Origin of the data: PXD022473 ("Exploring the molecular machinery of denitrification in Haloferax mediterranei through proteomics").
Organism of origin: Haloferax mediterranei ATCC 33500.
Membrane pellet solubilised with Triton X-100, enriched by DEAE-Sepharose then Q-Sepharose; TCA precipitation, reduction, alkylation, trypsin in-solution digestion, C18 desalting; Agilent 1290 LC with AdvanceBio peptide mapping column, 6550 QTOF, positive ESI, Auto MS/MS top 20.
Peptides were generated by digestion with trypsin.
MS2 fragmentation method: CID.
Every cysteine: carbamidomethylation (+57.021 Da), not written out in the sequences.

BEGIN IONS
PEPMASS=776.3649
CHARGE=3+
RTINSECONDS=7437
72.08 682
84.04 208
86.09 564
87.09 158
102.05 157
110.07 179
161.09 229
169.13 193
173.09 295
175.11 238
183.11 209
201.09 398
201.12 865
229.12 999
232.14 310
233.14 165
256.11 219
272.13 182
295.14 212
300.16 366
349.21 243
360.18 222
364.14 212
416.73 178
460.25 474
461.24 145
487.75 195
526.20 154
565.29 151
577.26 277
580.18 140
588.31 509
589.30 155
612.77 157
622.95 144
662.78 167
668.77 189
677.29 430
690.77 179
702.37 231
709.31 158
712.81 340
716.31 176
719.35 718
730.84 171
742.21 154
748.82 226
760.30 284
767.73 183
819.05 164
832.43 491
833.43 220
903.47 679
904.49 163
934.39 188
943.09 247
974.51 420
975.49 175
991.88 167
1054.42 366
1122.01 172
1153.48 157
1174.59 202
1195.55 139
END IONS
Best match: DLADETDFFVAEAALMQDIGR
Conf.: confident
Could also be: n/a
Molecular formula: C101H155N25O36S | Share of listed intensity explained: 47% | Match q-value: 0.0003 | Taxon: Haloferax mediterranei | Observed mass: 2326.073 Da
Fragment annotation:
| m/z | ion |
|---|---|
| 460.25 | y4 |
| 588.31 | y5 |
| 719.35 | y6 |
| 360.18 | y6^2 |
| 832.43 | y7 |
| 903.47 | y8 |
| 974.51 | y9 |
| 1174.59 | y11 |
| 229.12 | b2 |
| 300.16 | b3 |
| 760.30 | b7 |
| 201.12 | a2 |
| 201.09 | internal AE |
| 272.13 | internal AEA |
| 72.08 | Imm-V |
| 84.04 | Imm-E-H2O |
| 86.09 | Imm-L/I |